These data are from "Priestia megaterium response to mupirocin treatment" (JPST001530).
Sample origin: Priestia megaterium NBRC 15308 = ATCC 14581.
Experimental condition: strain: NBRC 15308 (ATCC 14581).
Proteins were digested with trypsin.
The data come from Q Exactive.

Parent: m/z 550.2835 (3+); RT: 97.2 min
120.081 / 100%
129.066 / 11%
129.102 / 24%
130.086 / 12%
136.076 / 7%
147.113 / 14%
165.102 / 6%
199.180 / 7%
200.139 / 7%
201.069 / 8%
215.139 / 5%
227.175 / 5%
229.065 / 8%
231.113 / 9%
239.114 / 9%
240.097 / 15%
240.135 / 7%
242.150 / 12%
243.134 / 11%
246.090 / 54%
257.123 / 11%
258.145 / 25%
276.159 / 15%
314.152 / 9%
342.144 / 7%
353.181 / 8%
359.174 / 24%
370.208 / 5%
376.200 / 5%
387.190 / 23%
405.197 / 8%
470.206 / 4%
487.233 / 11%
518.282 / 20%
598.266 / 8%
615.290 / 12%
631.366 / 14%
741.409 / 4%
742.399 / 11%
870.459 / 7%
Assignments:
| m/z | ion |
|---|---|
| 120.081 | imm F |
| 129.102 | y1-H2O |
| 130.086 | y1-NH3 |
| 147.113 | y1 |
| 199.180 | internal LL-CO |
| 215.139 | internal LE-CO |
| 227.175 | internal LL |
| 229.065 | b2-NH3 |
| 242.150 | internal IQ |
| 243.134 | internal LE |
| 246.090 | b2 |
| 257.123 | internal QQ |
| 258.145 | y2-H2O |
| 276.159 | y2 |
| 342.144 | b3-NH3 |
| 359.174 | b3 |
| 370.208 | internal IQQ |
| 387.190 | y3-H2O |
| 405.197 | y3 |
| 470.206 | b4-NH3 |
| 487.233 | b4 |
| 518.282 | y4 |
| 598.266 | b5-NH3 |
| 615.290 | b5 |
| 631.366 | y5 |
| 741.409 | y6-H2O |
| 742.399 | y6-NH3 |
| 870.459 | y7-NH3 |
Possible sequences:
1) MNIQQFQQLLEEK | 99%
Calculated mass: 1647.8290 Da | Error: -0.2 ppm | Matched intensity: 82% | Backbone bonds with an ion: 9 of 12 | Protein match: Ribosomal RNA small subunit methyltransferase G (rsmG, A0A0B6AFV0) | Taxon: Priestia megaterium